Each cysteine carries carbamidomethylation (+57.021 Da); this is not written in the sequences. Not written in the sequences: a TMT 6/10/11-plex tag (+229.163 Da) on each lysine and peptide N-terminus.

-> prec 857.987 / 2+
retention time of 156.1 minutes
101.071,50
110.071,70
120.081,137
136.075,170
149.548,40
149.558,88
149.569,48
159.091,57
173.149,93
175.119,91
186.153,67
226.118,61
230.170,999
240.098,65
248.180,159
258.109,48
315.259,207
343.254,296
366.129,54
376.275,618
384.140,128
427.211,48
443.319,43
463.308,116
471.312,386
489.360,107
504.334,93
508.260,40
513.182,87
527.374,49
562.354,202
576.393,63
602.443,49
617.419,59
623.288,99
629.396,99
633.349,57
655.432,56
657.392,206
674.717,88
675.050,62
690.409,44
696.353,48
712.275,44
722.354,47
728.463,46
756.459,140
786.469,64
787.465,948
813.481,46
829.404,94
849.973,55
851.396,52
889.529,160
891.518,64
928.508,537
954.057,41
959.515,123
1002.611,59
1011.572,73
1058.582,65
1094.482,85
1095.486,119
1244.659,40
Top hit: IQWVGDPQWK
Estimated probability: 99%
Modifications: only the fixed ones
Elemental formula: C76[13C]8H125N17[15N]2O19
Calculated mass: 1713.9608 Da
Explained intensity: 61%
Backbone bonds with an ion: 9 of 9
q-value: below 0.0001
Observed mass: 1713.959 Da
Order taken from the database: none
Peak annotations:
101.071,50 [immonium Q]
110.071,70 [?]
120.081,137 [?]
136.075,170 [?]
149.548,40 [?]
149.558,88 [?]
149.569,48 [?]
159.091,57 [immonium W]
173.149,93 [?]
175.119,91 [?]
186.153,67 [?]
226.118,61 [int PQ]
230.170,999 [tag ion]
240.098,65 [?]
248.180,159 [?]
258.109,48 [?]
315.259,207 [a1]
343.254,296 [b1]
366.129,54 [?]
376.275,618 [y1]
384.140,128 [?]
427.211,48 [?]
443.319,43 [a2]
463.308,116 [?]
471.312,386 [b2]
489.360,107 [?]
504.334,93 [?]
508.260,40 [?]
513.182,87 [?]
527.374,49 [?]
562.354,202 [y2]
576.393,63 [?]
602.443,49 [?]
617.419,59 [?]
623.288,99 [?]
629.396,99 [a3]
633.349,57 [?]
655.432,56 [?]
657.392,206 [b3]
674.717,88 [?]
675.050,62 [?]
690.409,44 [y3]
696.353,48 [?]
712.275,44 [?]
722.354,47 [?]
728.463,46 [a4]
756.459,140 [b4]
786.469,64 [?]
787.465,948 [y4]
813.481,46 [b5]
829.404,94 [?]
849.973,55 [?]
851.396,52 [?]
889.529,160 [?]
891.518,64 [?]
928.508,537 [b6]
954.057,41 [?]
959.515,123 [y6]
1002.611,59 [?]
1011.572,73 [?]
1058.582,65 [y7]
1094.482,85 [?]
1095.486,119 [?]
1244.659,40 [y8]

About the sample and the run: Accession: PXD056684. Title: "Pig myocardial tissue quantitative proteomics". Sample organism: Sus scrofa domesticus. The sample was digested using trypsin. Run on Orbitrap Fusion, fragmented with HCD.